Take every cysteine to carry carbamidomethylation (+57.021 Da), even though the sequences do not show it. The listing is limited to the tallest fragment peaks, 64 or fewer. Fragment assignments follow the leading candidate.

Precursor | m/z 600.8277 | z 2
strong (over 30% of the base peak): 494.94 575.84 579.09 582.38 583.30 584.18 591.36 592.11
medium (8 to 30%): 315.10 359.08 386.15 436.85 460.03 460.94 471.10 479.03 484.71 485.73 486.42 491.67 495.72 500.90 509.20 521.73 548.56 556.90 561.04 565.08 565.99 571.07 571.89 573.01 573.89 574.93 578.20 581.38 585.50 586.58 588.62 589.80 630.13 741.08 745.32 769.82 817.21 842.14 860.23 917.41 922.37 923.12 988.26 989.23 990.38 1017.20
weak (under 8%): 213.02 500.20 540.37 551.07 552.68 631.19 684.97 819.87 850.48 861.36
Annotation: 359.08 is y3 +PDK | 460.03 is y4 +T | 630.13 is y6 +AV | 860.23 is y8 +TE | 988.26 is y9 +Q | 494.94 is y9^2 | 551.07 is y10^2 +L | 213.02 is b2 +VL | 571.07 is b5 +QTE | 922.37 is b9-NH3 | 741.08 is b7 or y7-H2O | 842.14 is b8 or y8-H2O | 592.11 is precursor-H2O^2 | 460.94 is y4+i | 861.36 is y8+i
Best candidate: VLQTEAVTPDK
Probability correct: 0.90
Lower-ranked matches: none
Mods: none
Formula: C52H89N13O19
Monoisotopic mass: 1199.6398 Da
Mass error: +0.9 ppm
Intensity explained: 28%
Bond coverage: 6 of 10
From protein: Uncharacterized protein (KP509_07G019100, A0A8T2UCG8)
Location: 4553-4563
Protein's organism: Ceratopteris richardii
Precursor neutral mass: 1199.641 Da

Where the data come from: The origin of the sample is Ceratopteris richardii. The peptides result from digestion with trypsin. MS used: Orbitrap Fusion. Fragment masses are of low resolution, good to about 0.5 m/z.